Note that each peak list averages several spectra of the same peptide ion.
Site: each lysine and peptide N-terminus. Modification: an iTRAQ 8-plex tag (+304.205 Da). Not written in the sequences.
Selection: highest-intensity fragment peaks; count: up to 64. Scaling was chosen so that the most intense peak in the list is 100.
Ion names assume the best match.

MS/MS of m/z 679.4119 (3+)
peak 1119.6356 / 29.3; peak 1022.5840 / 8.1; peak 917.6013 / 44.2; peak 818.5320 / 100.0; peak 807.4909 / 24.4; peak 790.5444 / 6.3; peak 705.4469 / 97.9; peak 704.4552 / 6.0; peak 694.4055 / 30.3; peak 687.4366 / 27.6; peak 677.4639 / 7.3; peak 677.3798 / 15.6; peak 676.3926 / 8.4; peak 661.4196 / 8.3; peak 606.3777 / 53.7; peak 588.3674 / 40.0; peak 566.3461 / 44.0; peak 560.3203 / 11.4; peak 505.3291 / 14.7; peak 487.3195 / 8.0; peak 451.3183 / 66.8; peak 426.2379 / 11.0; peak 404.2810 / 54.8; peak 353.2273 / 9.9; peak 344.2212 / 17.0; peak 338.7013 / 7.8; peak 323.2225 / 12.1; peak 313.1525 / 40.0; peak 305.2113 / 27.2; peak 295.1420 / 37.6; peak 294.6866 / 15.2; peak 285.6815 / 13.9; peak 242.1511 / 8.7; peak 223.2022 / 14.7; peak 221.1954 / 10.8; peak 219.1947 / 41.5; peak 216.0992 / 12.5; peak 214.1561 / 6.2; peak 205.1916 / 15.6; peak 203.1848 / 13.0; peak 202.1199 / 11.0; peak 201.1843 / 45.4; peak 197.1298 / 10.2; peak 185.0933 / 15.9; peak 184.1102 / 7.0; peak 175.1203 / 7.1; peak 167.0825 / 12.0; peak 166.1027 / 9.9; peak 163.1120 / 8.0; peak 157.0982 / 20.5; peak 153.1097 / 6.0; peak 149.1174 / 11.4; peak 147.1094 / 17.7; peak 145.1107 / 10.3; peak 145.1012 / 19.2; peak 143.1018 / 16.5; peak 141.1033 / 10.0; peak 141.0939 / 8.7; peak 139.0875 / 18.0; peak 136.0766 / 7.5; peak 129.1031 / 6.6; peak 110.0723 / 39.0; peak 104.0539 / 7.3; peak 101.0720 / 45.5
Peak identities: 101.0720 -> imm. Q, 157.0982 -> int(PS-CO), 167.0825 -> int(PS-H2O), 185.0933 -> int(PS), 197.1298 -> int(VP), 214.1561 -> int(QL-CO), 216.0992 -> int(SQ), 242.1511 -> int(QL), 295.1420 -> int(PSQ-H2O), 305.2113 -> tag ion, 313.1525 -> int(PSQ), 338.7013 -> y3-H2O^2+, 404.2810 -> b1, 426.2379 -> int(PSQL), 451.3183 -> y1, 487.3195 -> b2-H2O, 505.3291 -> b2, 560.3203 -> y7^2+, 566.3461 -> y2, 588.3674 -> b3-H2O, 606.3777 -> b3, 676.3926 -> y3-H2O, 677.3798 -> y3-NH3, 687.4366 -> b4-H2O, 694.4055 -> y3, 705.4469 -> b4, 790.5444 -> a5, 807.4909 -> y4, 818.5320 -> b5, 917.6013 -> b6, 1022.5840 -> y6, 1119.6356 -> y7
Possible sequences:
  VTTVLVPSQLQDK (firm)
Mods: only the fixed ones
Formula: C77[13C]14H158N22[15N]2O27
Matched intensity: 68%
Bonds covered: 11 of 12
Residues the ladder does not order: S8-Q9

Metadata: Source species: Escherichia coli. Precursors were fragmented using HCD.